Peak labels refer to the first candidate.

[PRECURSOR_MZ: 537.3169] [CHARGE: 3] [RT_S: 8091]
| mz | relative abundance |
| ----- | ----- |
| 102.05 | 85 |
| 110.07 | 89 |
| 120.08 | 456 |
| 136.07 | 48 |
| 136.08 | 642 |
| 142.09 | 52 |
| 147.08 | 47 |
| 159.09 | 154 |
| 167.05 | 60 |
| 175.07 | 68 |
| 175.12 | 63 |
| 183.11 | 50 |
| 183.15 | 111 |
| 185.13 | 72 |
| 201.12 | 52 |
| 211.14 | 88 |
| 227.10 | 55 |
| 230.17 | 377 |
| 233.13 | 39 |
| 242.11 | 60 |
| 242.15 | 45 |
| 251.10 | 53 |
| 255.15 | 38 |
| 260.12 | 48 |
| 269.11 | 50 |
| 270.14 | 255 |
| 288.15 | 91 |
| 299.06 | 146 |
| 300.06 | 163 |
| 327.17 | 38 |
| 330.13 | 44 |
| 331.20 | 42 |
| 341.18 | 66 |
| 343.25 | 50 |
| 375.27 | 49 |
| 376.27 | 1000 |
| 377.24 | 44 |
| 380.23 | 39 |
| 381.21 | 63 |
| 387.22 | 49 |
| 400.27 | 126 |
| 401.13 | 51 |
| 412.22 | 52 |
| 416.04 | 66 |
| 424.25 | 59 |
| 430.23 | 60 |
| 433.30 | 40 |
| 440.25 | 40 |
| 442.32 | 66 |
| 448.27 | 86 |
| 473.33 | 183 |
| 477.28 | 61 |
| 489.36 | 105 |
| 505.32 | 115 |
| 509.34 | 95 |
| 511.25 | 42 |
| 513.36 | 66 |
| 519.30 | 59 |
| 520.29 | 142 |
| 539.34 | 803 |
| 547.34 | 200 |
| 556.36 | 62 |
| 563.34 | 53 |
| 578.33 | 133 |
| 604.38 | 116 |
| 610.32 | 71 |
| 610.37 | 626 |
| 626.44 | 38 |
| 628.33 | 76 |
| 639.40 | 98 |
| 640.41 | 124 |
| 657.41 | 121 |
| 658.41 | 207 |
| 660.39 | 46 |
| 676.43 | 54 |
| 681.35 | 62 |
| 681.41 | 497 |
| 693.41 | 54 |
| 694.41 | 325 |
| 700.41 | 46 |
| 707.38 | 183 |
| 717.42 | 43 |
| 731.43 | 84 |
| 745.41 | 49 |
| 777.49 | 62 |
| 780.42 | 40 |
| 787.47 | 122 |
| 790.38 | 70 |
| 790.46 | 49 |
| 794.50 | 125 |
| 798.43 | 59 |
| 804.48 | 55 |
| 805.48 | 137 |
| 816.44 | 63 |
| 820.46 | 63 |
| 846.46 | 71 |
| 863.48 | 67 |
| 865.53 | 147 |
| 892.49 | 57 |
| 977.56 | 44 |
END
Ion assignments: 376.27 = y1, 539.34 = y2, 610.37 = y3, 681.41 = y4, 794.50 = y5, 865.53 = y6, 288.15 = b3, 387.22 = b4, 745.41 = b8, 816.44 = b9, 270.14 = b3-H2O, 628.33 = b7-H2O, 798.43 = b9-H2O, 242.11 = internal-STA-H2O, 242.15 = internal-AVA, 260.12 = internal-STA, 136.08 = imm Y, 230.17 = cleaved tag
Possible peptides: {"STVVSTAVALAAYK[+229.1629]": "99%"}
Calculated monoisotopic mass: 1608.9290 Da
Mass error: -0.1 ppm
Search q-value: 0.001
Protein match: Xanthine dehydrogenase/oxidase (XDH, A0ABI7WT23)
Precursor neutral mass: 1608.929 Da

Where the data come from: Origin (species): Felis catus. Sample conditions: material: kidney cortex. Peptides were produced with trypsin as the protease. Instrument: Orbitrap Fusion Lumos.